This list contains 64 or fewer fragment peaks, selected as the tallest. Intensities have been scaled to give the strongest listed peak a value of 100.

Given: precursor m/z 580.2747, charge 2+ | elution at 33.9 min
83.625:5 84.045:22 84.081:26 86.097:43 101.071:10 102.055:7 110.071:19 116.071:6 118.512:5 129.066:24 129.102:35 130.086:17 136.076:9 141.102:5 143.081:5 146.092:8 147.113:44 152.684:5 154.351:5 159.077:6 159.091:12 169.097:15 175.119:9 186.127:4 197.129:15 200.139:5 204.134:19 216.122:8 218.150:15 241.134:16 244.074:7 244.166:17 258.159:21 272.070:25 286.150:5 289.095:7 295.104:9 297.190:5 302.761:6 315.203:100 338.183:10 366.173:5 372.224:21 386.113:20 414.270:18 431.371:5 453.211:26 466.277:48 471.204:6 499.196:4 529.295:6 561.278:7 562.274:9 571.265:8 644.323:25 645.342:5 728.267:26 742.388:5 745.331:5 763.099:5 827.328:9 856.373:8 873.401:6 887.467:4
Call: QC[+57.0215]NIDDVPAK (99%)
Modifications: carbamidomethylation on C2
Error: +0.8 ppm
Explained intensity: 55%
Bond coverage: 7 of 9
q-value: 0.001
Protein: Ras-like protein 2 (Ras64B, P04388)
Residues: 45-54
Organism: Drosophila melanogaster
Fragment matches: {"84.05": "Imm-Q-NH3", "84.08": "Imm-K-NH3", "86.10": "Imm-L/I", "101.07": "a1", "129.10": "y1-H2O", "130.09": "y1-NH3", "141.10": "int. PA-CO", "147.11": "y1", "169.10": "int. PA", "197.13": "int. VP", "200.14": "y2-H2O", "218.15": "y2", "272.07": "b2-NH3", "289.10": "b2", "297.19": "y3-H2O", "315.20": "y3", "386.11": "b3-NH3", "414.27": "y4", "499.20": "b4-NH3", "529.30": "y5", "571.27": "p-H2O²⁺", "644.32": "y6", "728.27": "b6-H2O", "827.33": "b7-H2O"}

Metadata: Biological source: Drosophila melanogaster. The peptides result from digestion with trypsin. The instrument in this experiment was Q Exactive HF; ions were fragmented by HCD.